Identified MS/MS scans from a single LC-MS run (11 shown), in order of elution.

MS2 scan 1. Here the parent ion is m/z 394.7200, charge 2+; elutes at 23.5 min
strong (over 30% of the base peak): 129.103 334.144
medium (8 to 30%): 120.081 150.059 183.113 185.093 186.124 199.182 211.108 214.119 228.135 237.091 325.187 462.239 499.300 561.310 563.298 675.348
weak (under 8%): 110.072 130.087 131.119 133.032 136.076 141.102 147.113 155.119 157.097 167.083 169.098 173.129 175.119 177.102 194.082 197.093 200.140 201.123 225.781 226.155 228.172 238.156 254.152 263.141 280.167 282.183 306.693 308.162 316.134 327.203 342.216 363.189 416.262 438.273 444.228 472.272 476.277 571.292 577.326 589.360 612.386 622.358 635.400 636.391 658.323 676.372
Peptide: LNVKPSM
Reliability: very strong, 99%
Error: -1.0 ppm
Bond coverage: 6 of 6
Neutral mass: 787.425 Da
Peak assignments: y1 at 150.059, a2 at 200.140, b2-NH3 at 211.108, b2 at 228.135, y2 at 237.091, y3-H2O at 316.134, b3 at 327.203, y3 at 334.144, int NVK at 342.216, b4-NH3 at 438.273, y4-H2O at 444.228, y4 at 462.239, y5 at 561.310, b6-NH3 at 622.358, y6-NH3 at 658.323, y6 at 675.348

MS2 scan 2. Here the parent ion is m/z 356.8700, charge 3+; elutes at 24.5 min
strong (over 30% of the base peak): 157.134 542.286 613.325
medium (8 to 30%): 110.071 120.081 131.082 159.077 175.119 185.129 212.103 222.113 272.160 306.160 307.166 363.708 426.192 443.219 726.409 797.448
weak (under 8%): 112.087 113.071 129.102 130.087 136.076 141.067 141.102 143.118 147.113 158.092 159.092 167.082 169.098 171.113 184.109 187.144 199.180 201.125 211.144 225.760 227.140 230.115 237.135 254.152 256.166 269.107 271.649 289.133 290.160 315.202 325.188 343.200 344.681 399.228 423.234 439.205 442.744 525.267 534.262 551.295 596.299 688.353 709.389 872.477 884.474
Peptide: LASAIAVHMR
Reliability: very strong, 99%
Error: -2.6 ppm
Bond coverage: 8 of 9
Neutral mass: 1067.588 Da
Peak assignments: imm H at 110.071, imm R-NH3 at 112.087, int AS-CO at 131.082, int AS-H2O at 141.067, int AV-CO at 143.118, a2 at 157.134, y1-NH3 at 158.092, int AS at 159.077, int AV at 171.113, y1 at 175.119, b2 at 185.129, int ASA-H2O at 212.103, y3^2 at 222.113, int ASA at 230.115, int VH at 237.135, b3-H2O at 254.152, int AIA at 256.166, int HM at 269.107, y4^2 at 271.649, b3 at 272.160, y2-NH3 at 289.133, y2 at 306.160, y5^2 at 307.166, a4 at 315.202, b4-H2O at 325.188, b4 at 343.200, y6^2 at 363.708, y7^2 at 399.228, y3-NH3 at 426.192, y8^2 at 442.744, y3 at 443.219, y4-NH3 at 525.267, y4 at 542.286, y5-NH3 at 596.299, y5 at 613.325, y6-NH3 at 709.389, y6 at 726.409, y7 at 797.448, y8 at 884.474

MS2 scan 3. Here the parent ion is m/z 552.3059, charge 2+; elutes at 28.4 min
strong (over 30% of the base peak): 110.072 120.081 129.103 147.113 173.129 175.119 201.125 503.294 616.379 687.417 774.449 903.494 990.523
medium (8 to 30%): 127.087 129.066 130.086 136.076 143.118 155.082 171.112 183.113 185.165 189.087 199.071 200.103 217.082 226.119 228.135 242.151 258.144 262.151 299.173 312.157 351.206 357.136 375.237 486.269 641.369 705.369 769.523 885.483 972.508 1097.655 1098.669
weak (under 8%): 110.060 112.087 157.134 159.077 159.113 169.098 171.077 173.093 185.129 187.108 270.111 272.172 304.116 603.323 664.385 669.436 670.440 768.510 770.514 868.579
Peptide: ISESAIQISR
Reliability: very strong, 99%
Error: -0.9 ppm
Bond coverage: 9 of 9
Neutral mass: 1102.597 Da
Peak assignments: imm R-NH3 at 112.087, int AI-CO at 157.134, int SA at 159.077, a2 at 173.129, y1 at 175.119, b2-H2O at 183.113, int AI at 185.129, int SE-CO at 189.087, int SE-H2O at 199.071, b2 at 201.125, int SE at 217.082, int IQ at 242.151, y2 at 262.151, int SES at 304.116, b3-H2O at 312.157, y3 at 375.237, y4-NH3 at 486.269, y4 at 503.294, y5 at 616.379, y6 at 687.417, y7 at 774.449, y8-H2O at 885.483, y8 at 903.494, y9-H2O at 972.508, y9 at 990.523

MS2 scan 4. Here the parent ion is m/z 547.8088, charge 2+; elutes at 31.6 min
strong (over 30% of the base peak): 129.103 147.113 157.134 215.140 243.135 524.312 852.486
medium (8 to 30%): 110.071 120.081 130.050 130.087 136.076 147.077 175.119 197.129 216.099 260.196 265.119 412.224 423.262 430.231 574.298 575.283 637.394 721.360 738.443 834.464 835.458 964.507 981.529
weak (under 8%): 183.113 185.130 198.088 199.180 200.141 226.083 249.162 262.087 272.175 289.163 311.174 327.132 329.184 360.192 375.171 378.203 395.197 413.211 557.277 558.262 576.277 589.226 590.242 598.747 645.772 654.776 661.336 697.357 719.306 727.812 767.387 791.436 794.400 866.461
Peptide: LENTITYIK
Reliability: very strong, 99%
Error: +1.0 ppm
Bond coverage: 8 of 8
Neutral mass: 1093.603 Da
Peak assignments: y1-H2O at 129.103, y1-NH3 at 130.087, imm Y at 136.076, y1 at 147.113, int NT-H2O at 198.088, a2 at 215.140, int NT at 216.099, b2 at 243.135, y2 at 260.196, int TY at 265.119, a3 at 329.184, int ITY-H2O at 360.192, int ITY at 378.203, y3 at 423.262, int NTIT at 430.231, y4 at 524.312, y5 at 637.394, y6 at 738.443, y7-NH3 at 835.458, y7 at 852.486, y8-NH3 at 964.507, y8 at 981.529

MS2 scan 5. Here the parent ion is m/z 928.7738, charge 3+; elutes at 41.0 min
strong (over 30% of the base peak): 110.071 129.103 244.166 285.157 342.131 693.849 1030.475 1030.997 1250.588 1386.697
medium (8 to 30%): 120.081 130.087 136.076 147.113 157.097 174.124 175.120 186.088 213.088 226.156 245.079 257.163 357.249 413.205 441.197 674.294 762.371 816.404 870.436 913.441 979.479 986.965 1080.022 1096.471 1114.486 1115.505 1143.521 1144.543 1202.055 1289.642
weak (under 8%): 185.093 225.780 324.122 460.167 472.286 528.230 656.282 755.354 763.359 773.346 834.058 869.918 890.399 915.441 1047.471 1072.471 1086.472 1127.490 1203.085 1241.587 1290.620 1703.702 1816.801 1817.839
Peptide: VGQPDEVSFSGASHPPNVYSQEDLPK
Reliability: very strong, 99%
Error: -1.5 ppm
Bond coverage: 17 of 25
Neutral mass: 2783.300 Da
Peak assignments: imm H at 110.071, imm F at 120.081, a2 at 129.103, y1-NH3 at 130.087, imm Y at 136.076, y1 at 147.113, b2 at 157.097, int PD-CO at 185.093, int GQ at 186.088, int PD at 213.088, y2-H2O at 226.156, y2 at 244.166, int DE at 245.079, a3 at 257.163, b3 at 285.157, int PDE-H2O at 324.122, int PDE at 342.131, y3 at 357.249, int PDEV at 441.197, int SQED at 460.167, int PDEVS at 528.230, y12^2 at 693.849, y13^2 at 762.371, y7 at 816.404, y23^3 at 834.058, y16^2 at 869.918, y17^2 at 913.441, y8 at 979.479, y18^2 at 986.965, y19^2 at 1030.475, y20^2 at 1080.022, b11-NH3 at 1086.472, y21^2 at 1144.543, y22^2 at 1202.055, y23-H2O^2 at 1241.587, y23^2 at 1250.588, y11 at 1289.642, y12 at 1386.697

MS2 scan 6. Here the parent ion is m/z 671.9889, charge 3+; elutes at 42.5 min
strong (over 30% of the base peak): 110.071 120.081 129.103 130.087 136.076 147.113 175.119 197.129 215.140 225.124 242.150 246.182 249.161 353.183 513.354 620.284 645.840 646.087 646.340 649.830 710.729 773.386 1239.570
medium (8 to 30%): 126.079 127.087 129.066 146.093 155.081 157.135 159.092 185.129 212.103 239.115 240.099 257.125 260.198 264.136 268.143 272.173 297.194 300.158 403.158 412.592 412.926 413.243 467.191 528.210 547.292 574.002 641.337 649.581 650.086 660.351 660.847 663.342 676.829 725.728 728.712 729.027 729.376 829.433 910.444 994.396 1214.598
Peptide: ELQQYIAEEHPEWDVK
Reliability: strong, 90%
Error: -1.5 ppm
Bond coverage: 7 of 15
Neutral mass: 2012.945 Da
Peak assignments: imm H at 110.071, y1-H2O at 129.103, y1-NH3 at 130.087, imm Y at 136.076, y1 at 147.113, imm W at 159.092, a2 at 215.140, b2-H2O at 225.124, y2 at 246.182, b3-H2O at 353.183, int AEEH at 467.191, int PEWD at 528.210, y4 at 547.292, y10^2 at 620.284, y11^2 at 676.829, y6 at 773.386, y7 at 910.444, y10 at 1239.570

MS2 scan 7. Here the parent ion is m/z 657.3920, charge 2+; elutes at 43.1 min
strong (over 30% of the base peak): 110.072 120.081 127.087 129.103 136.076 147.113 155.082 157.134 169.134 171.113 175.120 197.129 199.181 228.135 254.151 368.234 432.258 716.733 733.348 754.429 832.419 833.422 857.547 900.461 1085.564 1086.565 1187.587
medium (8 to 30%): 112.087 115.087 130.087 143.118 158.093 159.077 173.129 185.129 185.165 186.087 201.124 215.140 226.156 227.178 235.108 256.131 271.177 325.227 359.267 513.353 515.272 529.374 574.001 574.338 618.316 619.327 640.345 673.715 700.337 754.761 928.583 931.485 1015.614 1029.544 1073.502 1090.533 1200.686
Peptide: LGGASATNIAVLVK
Reliability: strong, 90%
Error: -1.5 ppm
Bond coverage: 9 of 13
Neutral mass: 1312.769 Da
Peak assignments: y1-H2O at 129.103, y1-NH3 at 130.087, a2 at 143.118, y1 at 147.113, b2 at 171.113, b3 at 228.135, y3 at 359.267, y5 at 529.374, y8 at 857.547, y9 at 928.583, y10 at 1015.614, y13 at 1200.686

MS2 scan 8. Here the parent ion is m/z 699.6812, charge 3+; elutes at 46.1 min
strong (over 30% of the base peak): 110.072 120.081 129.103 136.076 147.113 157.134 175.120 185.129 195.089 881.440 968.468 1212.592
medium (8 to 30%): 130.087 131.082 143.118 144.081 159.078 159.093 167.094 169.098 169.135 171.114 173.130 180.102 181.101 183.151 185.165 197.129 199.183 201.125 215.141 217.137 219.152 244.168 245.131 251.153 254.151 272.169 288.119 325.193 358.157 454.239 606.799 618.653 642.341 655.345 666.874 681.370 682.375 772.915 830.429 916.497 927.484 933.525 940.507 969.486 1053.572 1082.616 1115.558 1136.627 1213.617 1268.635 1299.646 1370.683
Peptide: ALSAELAAASPFSPEEEHLK
Reliability: strong, 90%
Error: -9.9 ppm
Bond coverage: 9 of 19
Neutral mass: 2096.022 Da
Peak assignments: imm H at 110.072, imm F at 120.081, y1-H2O at 129.103, y1-NH3 at 130.087, y1 at 147.113, a2 at 157.134, b2 at 185.129, a3 at 244.168, b3-H2O at 254.151, int SAE at 288.119, b4-H2O at 325.193, y10^2 at 606.799, y5 at 655.345, y7 at 881.440, y8 at 968.468, y9 at 1115.558, y10 at 1212.592, y11 at 1299.646, y12 at 1370.683

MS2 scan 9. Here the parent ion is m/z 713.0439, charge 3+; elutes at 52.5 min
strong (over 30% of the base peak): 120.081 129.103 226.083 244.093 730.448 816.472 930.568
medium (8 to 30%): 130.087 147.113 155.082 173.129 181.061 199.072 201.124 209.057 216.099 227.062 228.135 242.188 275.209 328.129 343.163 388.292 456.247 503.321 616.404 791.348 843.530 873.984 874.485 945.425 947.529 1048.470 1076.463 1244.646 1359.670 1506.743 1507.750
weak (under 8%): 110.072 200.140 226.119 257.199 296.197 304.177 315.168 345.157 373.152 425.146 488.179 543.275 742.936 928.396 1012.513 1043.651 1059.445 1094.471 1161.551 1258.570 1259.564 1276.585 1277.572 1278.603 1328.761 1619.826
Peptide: ENFDFRPGMISINLDLKK
Reliability: very strong, 99%
Error: +2.9 ppm
Bond coverage: 14 of 17
Neutral mass: 2136.110 Da
Peak assignments: imm F at 120.081, y1-H2O at 129.103, y1-NH3 at 130.087, y1 at 147.113, int PG at 155.082, int IS-CO at 173.129, int IN-CO at 200.140, int IS at 201.124, a2 at 216.099, b2-H2O at 226.083, int IN at 228.135, int LK at 242.188, b2 at 244.093, y2-H2O at 257.199, y2 at 275.209, int FR at 304.177, int SIN at 315.168, int NLD at 343.163, b3-H2O at 373.152, y3 at 388.292, int INLD at 456.247, b4-H2O at 488.179, y4 at 503.321, y5 at 616.404, y6 at 730.448, y13^2 at 742.936, b6-H2O at 791.348, y14^2 at 816.472, y7 at 843.530, y15^2 at 873.984, y15^2 M+1 at 874.485, y8 at 930.568, b8-H2O at 945.425, y9 at 1043.651, b9-H2O at 1076.463, b9 at 1094.471, b11-H2O at 1276.585, b11-NH3 at 1277.572, y12 at 1328.761

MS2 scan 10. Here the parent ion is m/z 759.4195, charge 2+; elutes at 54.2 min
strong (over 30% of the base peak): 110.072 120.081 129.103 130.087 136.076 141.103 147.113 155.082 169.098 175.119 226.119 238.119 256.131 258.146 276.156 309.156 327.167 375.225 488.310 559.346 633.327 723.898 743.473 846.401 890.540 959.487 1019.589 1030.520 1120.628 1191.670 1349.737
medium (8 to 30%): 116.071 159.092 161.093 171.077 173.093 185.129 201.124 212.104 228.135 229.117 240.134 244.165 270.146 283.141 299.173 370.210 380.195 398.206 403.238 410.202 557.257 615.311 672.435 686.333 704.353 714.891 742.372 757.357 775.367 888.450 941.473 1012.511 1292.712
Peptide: APGTATEFALAIVEK
Reliability: strong, 90%
Error: +7.1 ppm
Bond coverage: 14 of 14
Neutral mass: 1516.824 Da
Peak assignments: imm F at 120.081, y1-H2O at 129.103, y1-NH3 at 130.087, a2 at 141.103, y1 at 147.113, int PG at 155.082, b2 at 169.098, int TA at 173.093, int AL at 185.129, int VE-CO at 201.124, b3 at 226.119, int VE at 229.117, int PGT-H2O at 238.119, int PGT at 256.131, y2-H2O at 258.146, y2 at 276.156, a4 at 299.173, b4-H2O at 309.156, b4 at 327.167, a5 at 370.210, y3 at 375.225, b5-H2O at 380.195, b5 at 398.206, int FALA at 403.238, y4 at 488.310, int PGTATE at 557.257, y5 at 559.346, y6 at 672.435, y14-H2O^2 at 714.891, y14^2 at 723.898, y7 at 743.473, b8-H2O at 757.357, b8 at 775.367, b9 at 846.401, y8 at 890.540, b10-H2O at 941.473, b10 at 959.487, b11-H2O at 1012.511, y9 at 1019.589, b11 at 1030.520, y10 at 1120.628, y11 at 1191.670, y12 at 1292.712, y13 at 1349.737

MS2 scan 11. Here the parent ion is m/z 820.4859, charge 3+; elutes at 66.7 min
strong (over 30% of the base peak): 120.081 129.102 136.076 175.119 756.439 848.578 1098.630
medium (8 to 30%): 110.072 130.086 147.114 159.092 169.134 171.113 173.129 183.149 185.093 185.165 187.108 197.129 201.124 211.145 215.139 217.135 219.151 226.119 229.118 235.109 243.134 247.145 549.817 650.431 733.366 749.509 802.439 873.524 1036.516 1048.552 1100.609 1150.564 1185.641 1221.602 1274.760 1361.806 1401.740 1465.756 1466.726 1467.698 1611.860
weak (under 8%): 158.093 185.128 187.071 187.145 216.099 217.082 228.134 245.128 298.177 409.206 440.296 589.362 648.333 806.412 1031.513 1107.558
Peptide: RGLIPLVVPLSESPQGNLTSLLR
Reliability: strong, 90%
Error: +3.5 ppm
Bond coverage: 10 of 22
Neutral mass: 2458.436 Da
Peak assignments: y1-NH3 at 158.093, y1 at 175.119, int PLS at 298.177, b4 at 440.296, y10^2 at 549.817, y5 at 589.362, b6 at 650.431, b7 at 749.509, b8 at 848.578, y8 at 873.524, y10 at 1098.630, y11 at 1185.641, b12 at 1274.760, b13 at 1361.806, y13 at 1401.740, y15 at 1611.860

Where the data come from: Taxonomy: Triticum aestivum. Experimental condition: material: protoplasts; genotype: transient expression of TaSGT1-GFP; treatment: bait TaSGT1-GFP; time: 16 h after transfection; extract: immunoprecipitation eluate. Enzyme: trypsin. Fragment ions were generated by HCD.